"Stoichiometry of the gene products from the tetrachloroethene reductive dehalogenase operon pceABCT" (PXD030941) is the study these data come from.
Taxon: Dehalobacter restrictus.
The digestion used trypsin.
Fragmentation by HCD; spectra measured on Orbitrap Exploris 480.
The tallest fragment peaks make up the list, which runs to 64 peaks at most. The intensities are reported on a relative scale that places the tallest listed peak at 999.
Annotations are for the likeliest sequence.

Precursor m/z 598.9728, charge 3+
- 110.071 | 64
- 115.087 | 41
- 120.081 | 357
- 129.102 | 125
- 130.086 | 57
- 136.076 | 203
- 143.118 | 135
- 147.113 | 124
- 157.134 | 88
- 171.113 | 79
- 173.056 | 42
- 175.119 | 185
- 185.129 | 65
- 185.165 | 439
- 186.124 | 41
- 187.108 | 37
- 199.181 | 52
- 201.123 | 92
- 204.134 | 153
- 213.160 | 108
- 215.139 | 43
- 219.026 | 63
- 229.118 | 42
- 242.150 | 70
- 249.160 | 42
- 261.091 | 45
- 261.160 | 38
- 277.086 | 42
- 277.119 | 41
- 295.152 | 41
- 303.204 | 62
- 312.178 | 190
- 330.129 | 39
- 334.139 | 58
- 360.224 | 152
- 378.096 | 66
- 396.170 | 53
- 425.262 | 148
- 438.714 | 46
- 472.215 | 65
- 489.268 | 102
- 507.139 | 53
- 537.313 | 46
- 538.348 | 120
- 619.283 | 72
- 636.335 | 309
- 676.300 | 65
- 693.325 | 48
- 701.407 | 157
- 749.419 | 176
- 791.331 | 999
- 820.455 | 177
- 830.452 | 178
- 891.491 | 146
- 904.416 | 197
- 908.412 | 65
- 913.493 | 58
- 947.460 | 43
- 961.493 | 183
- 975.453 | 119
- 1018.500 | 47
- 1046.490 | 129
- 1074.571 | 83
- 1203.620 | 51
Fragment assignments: 120.08 immonium F, 129.10 y1-H2O, 130.09 y1-NH3, 147.11 y1, 157.13 internal IA-CO, 173.06 internal GD, 185.13 internal IA, 186.12 y2-H2O, 187.11 y2-NH3, 201.12 internal DI-CO, 204.13 y2, 229.12 internal DI, 261.16 internal LF, 277.12 internal FE, 303.20 y3, 334.14 internal EGF, 360.22 y4, 396.17 b7++, 472.22 b4, 489.27 y5, 619.28 b5, 636.34 y6, 676.30 b6, 749.42 y7, 791.33 b7, 820.46 y8, 891.49 y9, 904.42 b8, 947.46 a9, 975.45 b9, 1018.50 a10, 1046.49 b10
Candidate sequences:
1. REEGFGDIAALFEGVGK: confident
Share of listed intensity explained: 57%
Bonds covered: 13 of 16
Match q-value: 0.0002
Source protein: Rubrerythrin family protein (GQ588_04790, A0A857DHP0)
Protein positions: 97-113
Neutral mass: 1793.897 Da
Termini: one end was not made by the enzyme